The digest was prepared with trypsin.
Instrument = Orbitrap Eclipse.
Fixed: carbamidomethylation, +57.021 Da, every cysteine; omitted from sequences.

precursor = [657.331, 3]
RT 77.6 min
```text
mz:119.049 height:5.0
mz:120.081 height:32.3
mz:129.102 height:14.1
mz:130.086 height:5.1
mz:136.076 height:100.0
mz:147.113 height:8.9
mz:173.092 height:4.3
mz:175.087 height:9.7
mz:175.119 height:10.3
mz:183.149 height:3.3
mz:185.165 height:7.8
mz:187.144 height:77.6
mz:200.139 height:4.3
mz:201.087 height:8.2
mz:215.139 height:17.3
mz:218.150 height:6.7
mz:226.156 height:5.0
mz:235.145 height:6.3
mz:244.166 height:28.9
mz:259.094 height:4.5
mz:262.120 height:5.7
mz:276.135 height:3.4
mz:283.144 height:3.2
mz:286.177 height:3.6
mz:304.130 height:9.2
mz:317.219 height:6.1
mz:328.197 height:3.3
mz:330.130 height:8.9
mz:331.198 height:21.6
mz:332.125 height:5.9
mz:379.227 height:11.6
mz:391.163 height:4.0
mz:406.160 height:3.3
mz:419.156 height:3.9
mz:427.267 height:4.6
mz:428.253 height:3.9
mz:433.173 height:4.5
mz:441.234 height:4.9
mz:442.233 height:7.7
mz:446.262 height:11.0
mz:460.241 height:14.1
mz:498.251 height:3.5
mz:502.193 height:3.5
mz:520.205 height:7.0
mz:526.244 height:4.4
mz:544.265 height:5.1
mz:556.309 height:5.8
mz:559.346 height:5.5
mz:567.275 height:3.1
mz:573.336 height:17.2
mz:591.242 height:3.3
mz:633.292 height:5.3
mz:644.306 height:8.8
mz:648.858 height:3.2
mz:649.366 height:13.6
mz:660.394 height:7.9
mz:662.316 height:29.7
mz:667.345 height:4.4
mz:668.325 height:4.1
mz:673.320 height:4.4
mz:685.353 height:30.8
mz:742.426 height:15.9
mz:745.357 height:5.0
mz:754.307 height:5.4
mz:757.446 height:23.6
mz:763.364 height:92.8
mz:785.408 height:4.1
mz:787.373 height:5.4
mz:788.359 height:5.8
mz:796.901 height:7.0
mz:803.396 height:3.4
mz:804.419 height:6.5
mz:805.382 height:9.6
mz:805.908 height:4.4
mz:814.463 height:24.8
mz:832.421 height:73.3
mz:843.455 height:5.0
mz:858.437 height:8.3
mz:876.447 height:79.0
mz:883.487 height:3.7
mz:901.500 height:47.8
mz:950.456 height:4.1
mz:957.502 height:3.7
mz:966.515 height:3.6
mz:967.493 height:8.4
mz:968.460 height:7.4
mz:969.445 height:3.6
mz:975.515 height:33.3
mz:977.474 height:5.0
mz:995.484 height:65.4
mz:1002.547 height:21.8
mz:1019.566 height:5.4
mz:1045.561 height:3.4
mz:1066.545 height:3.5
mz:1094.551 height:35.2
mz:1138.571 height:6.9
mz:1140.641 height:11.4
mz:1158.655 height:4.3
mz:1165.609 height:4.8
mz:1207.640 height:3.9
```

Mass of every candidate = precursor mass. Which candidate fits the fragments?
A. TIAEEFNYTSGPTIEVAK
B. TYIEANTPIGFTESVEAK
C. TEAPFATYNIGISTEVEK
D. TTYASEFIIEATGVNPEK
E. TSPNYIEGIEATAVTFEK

TIAEEFNYTSGPTIEVAK (A). Matched b and y ions stand at 16 for A, 4 for B, 1 for C, 1 for D and 4 for E.

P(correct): 0.99
Identified fragments:
120.08	imm F
129.10	y1-H2O
130.09	y1-NH3
136.08	imm Y
147.11	y1
187.14	a2
200.14	y2-H2O
215.14	b2
218.15	y2
286.18	b3
317.22	y3
330.13	AEE internal
379.23	y7^2
391.16	EFN internal
406.16	EEF internal
428.25	y4-H2O
441.23	PTIE internal
446.26	y4
520.21	EEFN internal
544.27	b5
559.35	y5
660.39	y6
673.32	b6-H2O
757.45	y7
805.38	b7
814.46	y8
883.49	y9-H2O
901.50	y9
1002.55	y10
1165.61	y11
Another precursor seems to contribute: RIFLPDGLLDR, 2+, precursor 657.88. Ions: y1 175.12, y5 573.34, b6 742.43, b10 1140.64, y10 1158.66